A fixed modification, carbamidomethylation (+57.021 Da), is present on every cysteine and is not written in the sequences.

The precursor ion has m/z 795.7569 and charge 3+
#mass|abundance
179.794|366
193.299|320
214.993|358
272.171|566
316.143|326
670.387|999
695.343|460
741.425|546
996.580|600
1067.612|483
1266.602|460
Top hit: M[+15.9949]VM[+15.9949]VEPGTTVLQAAALAGVEIPR
Estimated probability: 60%
Alternative assignments: -
Fragment matches: [(272.171, "y2"), (670.387, "y6"), (741.425, "y7"), (996.580, "y10"), (1067.612, "y11")]

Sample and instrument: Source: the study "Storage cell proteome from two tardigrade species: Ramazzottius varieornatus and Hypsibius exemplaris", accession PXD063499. Organisms in this study: Ramazzottius varieornatus and Hypsibius exemplaris. Sample conditions: material: storage cells; treatment: starved 48 h. Cleaved with trypsin. The spectra come from Orbitrap Exploris 480, and fragmentation was by HCD.